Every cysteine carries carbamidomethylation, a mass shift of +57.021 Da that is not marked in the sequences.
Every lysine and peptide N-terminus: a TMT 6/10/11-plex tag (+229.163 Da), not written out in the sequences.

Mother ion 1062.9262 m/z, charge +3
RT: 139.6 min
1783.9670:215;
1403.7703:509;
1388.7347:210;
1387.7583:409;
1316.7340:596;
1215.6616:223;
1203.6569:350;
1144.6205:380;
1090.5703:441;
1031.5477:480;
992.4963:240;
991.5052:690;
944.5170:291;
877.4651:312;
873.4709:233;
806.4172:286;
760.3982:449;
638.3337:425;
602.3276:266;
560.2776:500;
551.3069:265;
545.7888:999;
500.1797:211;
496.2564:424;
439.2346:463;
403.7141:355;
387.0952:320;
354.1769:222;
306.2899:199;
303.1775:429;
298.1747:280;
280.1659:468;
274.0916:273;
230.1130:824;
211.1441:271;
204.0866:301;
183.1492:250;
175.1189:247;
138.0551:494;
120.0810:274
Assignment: SSFSPAANVLLSPLSVATALSALSLGAEQR (prob. 0.99)
Modified residues: only the fixed ones
Calculated mass: 3185.7499 Da
Precursor mass error: +2.2 ppm
Explained intensity: 63%
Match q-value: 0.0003
Measured neutral mass: 3185.757 Da
Residues the ladder does not order: S1-F3, P5-A6, P13-V16, A17-T18, S24-L25, G26-E28
Matched peaks: 120.0810 -> immonium F, 175.1189 -> y1, 183.1492 -> PL-CO internal, 211.1441 -> PL internal, 280.1659 -> LSP-H2O internal, 298.1747 -> LSP internal, 303.1775 -> y2, 354.1769 -> PAAN internal, 551.3069 -> b3, 560.2776 -> y5, 638.3337 -> b4, 760.3982 -> y7, 806.4172 -> b6, 873.4709 -> y8, 877.4651 -> b7, 944.5170 -> y9, 991.5052 -> b8, 1031.5477 -> y10, 1090.5703 -> b9, 1144.6205 -> y11, 1203.6569 -> b10, 1215.6616 -> y12, 1316.7340 -> b11, 1387.7583 -> y14, 1403.7703 -> b12, 1783.9670 -> y18

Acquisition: Sample source (organism): Canis lupus familiaris. Cerebrospinal fluid proteomes of healthy dogs, dogs with idiopathic epilepsy with or without antiepileptic medication, and dogs with seizures due to structural brain abnormalities were compared. Individual samples were TMT-labelled and multiplexed with a pooled internal standard. CSF proteins (35 µg) reduced, alkylated, acetone-precipitated, trypsin-digested, TMT sixplex labelled with pooled internal standard; nanoLC on 50 cm PepMap C18, 120 min gradient, Q Exactive Plus positive mode DDA Top8 with HCD. Recorded for this sample: material: cerebrospinal fluid. Digestion of the proteins employed trypsin. Instrument = Q Exactive Plus.